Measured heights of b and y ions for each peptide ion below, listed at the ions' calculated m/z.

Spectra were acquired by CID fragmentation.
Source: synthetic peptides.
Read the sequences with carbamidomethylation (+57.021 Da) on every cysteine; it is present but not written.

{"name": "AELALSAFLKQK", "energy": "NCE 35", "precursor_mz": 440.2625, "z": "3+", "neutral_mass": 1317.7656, "mz_values": [138.09, 147.11, 201.09, 202.14, 275.17, 314.17, 332.21, 367.73, 385.21, 403.27, 411.25, 467.79, 498.29, 503.31, 516.35, 522.81, 559.85, 585.32, 624.37, 656.36, 663.42, 734.46, 803.43, 821.49, 916.51, 934.57, 1005.61, 1044.61], "intensity_values": [1, 1, 16, 1, 1, 3, 1, 1, 2, 1, 3, 6, 1, 23, 1, 1, 100, 1, 5, 1, 1, 1, 1, 1, 1, 1, 1, 1], "label": ["y(2)^2", "y(1)", "b(2)", "y(3)^2", "y(2)", "b(3)", "y(5)^2", "y(6)^2", "b(4)", "y(3)", "y(7)^2", "y(8)^2", "b(5)", "y(9)^2", "y(4)", "b(10)^2", "y(10)^2", "b(6)", "y(11)^2", "b(7)", "y(5)", "y(6)", "b(8)", "y(7)", "b(9)", "y(8)", "y(9)", "b(10)"]}

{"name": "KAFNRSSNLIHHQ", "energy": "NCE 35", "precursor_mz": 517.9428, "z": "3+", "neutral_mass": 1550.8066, "mz_values": [147.08, 174.11, 200.14, 211.10, 231.13, 284.14, 309.18, 324.18, 347.21, 396.21, 421.19, 424.72, 453.23, 509.78, 534.28, 546.29, 566.32, 603.31, 617.35, 634.85, 647.36, 676.84, 703.38, 704.38, 712.36, 761.41, 791.42, 848.44, 905.46, 935.47, 1018.54, 1131.63, 1268.69], "intensity_values": [4, 1, 2, 1, 1, 8, 1, 1, 2, 2, 4, 4, 14, 78, 5, 5, 8, 7, 9, 38, 18, 27, 100, 43, 89, 1, 2, 1, 2, 1, 1, 1, 1], "label": ["y(1)", "b(3)^2", "b(2)", "y(3)^2", "b(4)^2", "y(2)", "b(5)^2", "y(5)^2", "b(3)", "b(7)^2", "y(3)", "y(7)^2", "b(8)^2", "b(9)^2", "y(4)", "y(9)^2", "b(10)^2", "y(10)^2", "b(5)", "b(11)^2", "y(5)", "y(11)^2", "b(12)^2", "b(6)", "y(12)^2", "y(6)", "b(7)", "y(7)", "b(8)", "y(8)", "b(9)", "b(10)", "b(11)"]}

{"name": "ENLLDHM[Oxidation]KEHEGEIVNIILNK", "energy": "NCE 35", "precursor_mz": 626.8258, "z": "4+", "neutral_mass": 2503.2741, "mz_values": [244.09, 244.17, 261.16, 300.71, 333.16, 357.18, 357.73, 374.24, 376.18, 407.26, 435.19, 460.26, 463.81, 470.26, 483.89, 487.32, 499.24, 503.28, 528.33, 545.97, 556.84, 564.59, 585.29, 594.99, 597.62, 600.41, 640.67, 679.01, 714.45, 716.71, 722.35, 725.33, 748.72, 754.40, 754.41, 786.73, 789.85, 792.42, 813.52, 818.46, 846.39, 869.38, 891.97, 895.92, 926.60, 952.94, 960.50, 997.48, 1009.49, 1018.02, 1055.65, 1066.03, 1074.56, 1112.67, 1122.57, 1131.10], "intensity_values": [7, 7, 7, 4, 1, 3, 15, 48, 2, 10, 1, 1, 3, 3, 1, 100, 3, 2, 4, 3, 7, 10, 7, 9, 21, 41, 4, 3, 93, 11, 3, 6, 8, 12, 12, 6, 10, 6, 9, 5, 83, 1, 2, 69, 2, 74, 1, 1, 26, 1, 1, 3, 1, 1, 1, 1], "label": ["b(2)", "y(4)^2", "y(2)", "y(5)^2", "b(8)^3", "b(3)", "y(6)^2", "y(3)", "b(9)^3", "y(7)^2", "b(7)^2", "y(12)^3", "y(8)^2", "b(4)", "b(12)^3", "y(4)", "b(8)^2", "y(13)^3", "y(9)^2", "y(14)^3", "y(10)^2", "b(14)^3", "b(5)", "y(15)^3", "b(15)^3", "y(5)", "y(16)^3", "y(17)^3", "y(6)", "y(18)^3", "b(6)", "b(12)^2", "b(19)^3", "y(19)^3", "y(13)^2", "b(20)^3", "b(13)^2", "y(20)^3", "y(7)", "y(14)^2", "b(14)^2", "b(7)", "y(15)^2", "b(15)^2", "y(8)", "b(16)^2", "y(16)^2", "b(8)", "b(17)^2", "y(17)^2", "y(9)", "b(18)^2", "y(18)^2", "y(10)", "b(19)^2", "y(19)^2"]}

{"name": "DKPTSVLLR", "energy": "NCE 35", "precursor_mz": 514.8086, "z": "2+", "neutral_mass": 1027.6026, "mz_values": [175.12, 244.13, 265.13, 288.20, 294.20, 314.67, 341.18, 371.21, 393.25, 401.29, 442.23, 457.30, 500.36, 529.26, 587.39, 628.33, 688.44, 741.41, 785.49, 854.50, 913.58], "intensity_values": [1, 7, 1, 1, 1, 1, 1, 1, 15, 2, 1, 23, 2, 1, 3, 1, 4, 1, 100, 1, 1], "label": ["y(1)", "b(2)", "b(5)^2", "y(2)", "y(5)^2", "b(6)^2", "b(3)", "b(7)^2", "y(7)^2", "y(3)", "b(4)", "y(8)^2", "y(4)", "b(5)", "y(5)", "b(6)", "y(6)", "b(7)", "y(7)", "b(8)", "y(8)"]}

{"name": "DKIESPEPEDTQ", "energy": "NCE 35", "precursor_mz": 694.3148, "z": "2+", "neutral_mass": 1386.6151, "mz_values": [244.13, 248.12, 357.21, 363.15, 400.20, 486.26, 492.19, 513.24, 570.76, 573.29, 589.25, 621.28, 636.80, 670.34, 718.29, 799.38, 815.34, 896.44, 902.37, 1025.48, 1031.42, 1140.51, 1144.50, 1241.55, 1272.60], "intensity_values": [6, 6, 5, 4, 1, 32, 3, 4, 7, 23, 100, 28, 66, 5, 4, 88, 49, 2, 66, 13, 8, 15, 18, 22, 1], "label": ["b(2)", "y(2)", "b(3)", "y(3)", "b(7)^2", "b(4)", "y(4)", "b(9)^2", "b(10)^2", "b(5)", "y(5)", "b(11)^2", "y(11)^2", "b(6)", "y(6)", "b(7)", "y(7)", "b(8)", "y(8)", "b(9)", "y(9)", "b(10)", "y(10)", "b(11)", "y(11)"]}

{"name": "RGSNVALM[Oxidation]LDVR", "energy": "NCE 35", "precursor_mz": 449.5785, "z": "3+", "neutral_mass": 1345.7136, "mz_values": [151.08, 175.12, 195.11, 208.11, 214.13, 251.65, 257.64, 274.19, 293.16, 301.16, 325.17, 349.70, 381.71, 389.21, 415.20, 417.23, 423.22, 466.77, 479.76, 502.30, 514.27, 523.79, 537.27, 567.30, 585.31, 595.81, 649.33, 698.39, 762.42, 833.45, 845.43, 932.52, 1046.57, 1073.54], "intensity_values": [1, 4, 1, 1, 1, 4, 7, 15, 56, 3, 24, 45, 86, 45, 26, 36, 100, 4, 31, 70, 56, 1, 19, 2, 88, 1, 87, 25, 45, 7, 9, 1, 1, 1], "label": ["b(3)^2", "y(1)", "y(3)^2", "b(4)^2", "b(2)", "y(4)^2", "b(5)^2", "y(2)", "b(6)^2", "b(3)", "y(5)^2", "b(7)^2", "y(6)^2", "y(3)", "b(4)", "y(7)^2", "b(8)^2", "y(8)^2", "b(9)^2", "y(4)", "b(5)", "y(9)^2", "b(10)^2", "y(10)^2", "b(6)", "y(11)^2", "y(5)", "b(7)", "y(6)", "y(7)", "b(8)", "y(8)", "y(9)", "b(10)"]}

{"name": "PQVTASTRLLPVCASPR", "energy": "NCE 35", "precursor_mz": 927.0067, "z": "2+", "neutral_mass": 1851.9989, "mz_values": [272.17, 325.19, 359.20, 421.23, 426.23, 430.24, 450.24, 497.27, 534.31, 582.84, 584.83, 590.27, 632.37, 635.36, 678.87, 685.35, 689.34, 712.39, 714.39, 747.91, 764.92, 786.39, 791.42, 814.45, 839.95, 841.45, 878.48, 899.48, 954.54, 1012.56, 1067.62, 1164.67, 1168.66, 1263.74, 1269.71, 1356.74, 1423.77, 1427.78, 1494.81, 1528.83, 1581.84, 1678.89], "intensity_values": [3, 10, 4, 2, 5, 6, 1, 7, 1, 4, 5, 8, 3, 7, 6, 4, 4, 3, 8, 1, 5, 100, 1, 14, 3, 26, 9, 42, 12, 41, 84, 2, 1, 16, 2, 3, 3, 1, 12, 1, 20, 6], "label": ["y(2)", "b(3)", "y(3)", "b(8)^2", "b(4)", "y(4)", "y(8)^2", "b(5)", "b(10)^2", "b(11)^2", "y(10)^2", "y(5)", "b(12)^2", "y(11)^2", "y(12)^2", "b(7)", "y(6)", "b(13)^2", "y(13)^2", "b(14)^2", "y(14)^2", "y(7)", "b(15)^2", "y(15)^2", "b(16)^2", "b(8)", "y(16)^2", "y(8)", "b(9)", "y(9)", "b(10)", "b(11)", "y(10)", "b(12)", "y(11)", "y(12)", "b(13)", "y(13)", "b(14)", "y(14)", "b(15)", "b(16)"]}

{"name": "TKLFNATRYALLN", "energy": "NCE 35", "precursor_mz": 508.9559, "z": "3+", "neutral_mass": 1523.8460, "mz_values": [230.15, 246.14, 302.68, 338.19, 343.23, 359.23, 388.72, 425.74, 430.27, 461.26, 466.77, 490.30, 518.28, 548.30, 583.82, 591.82, 593.33, 604.35, 640.36, 648.36, 675.38, 696.90, 749.43, 850.48, 1279.72], "intensity_values": [1, 3, 1, 1, 1, 2, 1, 1, 1, 1, 1, 1, 1, 1, 9, 1, 1, 1, 26, 1, 1, 100, 1, 1, 1], "label": ["b(2)", "y(2)", "b(5)^2", "b(6)^2", "b(3)", "y(3)", "b(7)^2", "y(7)^2", "y(4)", "y(8)^2", "b(8)^2", "b(4)", "y(9)^2", "b(9)^2", "b(10)^2", "y(10)^2", "y(5)", "b(5)", "b(11)^2", "y(11)^2", "b(6)", "b(12)^2", "y(6)", "y(7)", "b(11)"]}